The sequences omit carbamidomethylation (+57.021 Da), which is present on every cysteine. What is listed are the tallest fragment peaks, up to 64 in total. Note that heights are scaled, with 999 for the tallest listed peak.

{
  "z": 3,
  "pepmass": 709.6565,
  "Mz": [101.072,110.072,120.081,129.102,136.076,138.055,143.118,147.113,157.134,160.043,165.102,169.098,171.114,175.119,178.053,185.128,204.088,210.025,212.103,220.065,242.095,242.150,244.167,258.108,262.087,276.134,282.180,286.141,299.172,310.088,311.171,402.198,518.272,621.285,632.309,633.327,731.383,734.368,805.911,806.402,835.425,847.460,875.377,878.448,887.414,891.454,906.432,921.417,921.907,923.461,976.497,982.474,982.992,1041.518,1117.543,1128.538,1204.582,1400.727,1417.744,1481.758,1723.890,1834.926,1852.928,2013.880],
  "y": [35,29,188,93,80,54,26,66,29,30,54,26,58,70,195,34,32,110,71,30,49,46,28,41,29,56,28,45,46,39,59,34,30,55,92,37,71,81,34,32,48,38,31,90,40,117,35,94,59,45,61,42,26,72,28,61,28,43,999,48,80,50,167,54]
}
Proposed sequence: LGDPDSSHNYYFVNSQQR - 99%
Elemental formula: C92H131N27O32
Calculated monoisotopic mass: 2125.9453 Da
Precursor error: +1.1 ppm
Explained intensity: 23%
Cleavages seen: 10 of 17
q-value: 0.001
Protein's organism: Mus musculus
Measured neutral mass: 2125.948 Da
Residues the ladder does not order: P4-N9, S15-Q17
Peak assignments: 120.081 imm(F); 921.417 y15++; 632.309 y5; 878.448 y7; 136.076 imm(Y); 1041.518 y8; 731.383 y6; 175.119 y1; 171.114 b2; 2013.880 y17; 286.141 b3; 101.072 imm(Q); 518.272 y4; 110.072 imm(H); 1204.582 y9; 143.118 a2

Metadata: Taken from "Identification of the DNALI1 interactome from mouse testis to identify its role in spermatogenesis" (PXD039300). Species of origin: Mus musculus. Conditions of this sample: material: testis; genotype: Dnali1 knockout; treatment: anti-DNALI1 immunoprecipitation; extract: anti-DNALI1 immunoprecipitate; method: Orbitrap Fusion HCD DDA. Digestion of the proteins employed trypsin. Where isotope peaks gave a fragment's charge, it was converted to its singly charged m/z.